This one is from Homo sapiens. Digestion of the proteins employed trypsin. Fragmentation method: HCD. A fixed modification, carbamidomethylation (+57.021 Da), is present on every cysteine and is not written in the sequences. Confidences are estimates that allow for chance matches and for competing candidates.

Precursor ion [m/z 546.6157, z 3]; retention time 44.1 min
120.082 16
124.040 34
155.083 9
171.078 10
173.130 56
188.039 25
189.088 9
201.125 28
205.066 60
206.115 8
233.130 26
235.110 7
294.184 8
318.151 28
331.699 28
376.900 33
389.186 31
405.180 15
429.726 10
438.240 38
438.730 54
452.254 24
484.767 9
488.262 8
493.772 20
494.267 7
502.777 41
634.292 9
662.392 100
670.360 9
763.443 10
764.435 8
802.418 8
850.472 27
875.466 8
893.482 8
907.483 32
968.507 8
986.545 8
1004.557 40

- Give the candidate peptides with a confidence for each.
  GM(+15.99)ISTQPGSTPLASFK [high]

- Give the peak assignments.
  y(2) (294.184) | y(4) (452.254) | y(6) (662.392) | y(6)++ (331.699) | y(7) (763.443) | y(8) (850.472) | y(10) (1004.557) | y(10)++ (502.777) | b(2) (205.066) | b(3) (318.151) | b(4) (405.180) | b(6) (634.292) | y(10)-H2O (986.545) | y(10)-H2O++ (493.772) | y(10)-NH3++ (494.267) | int PG (155.083) | int ST-H2O (171.078) | int IS-CO (173.130) | int ST (189.088) | int IS (201.125) | int SF (235.110) | imm(F) (120.082)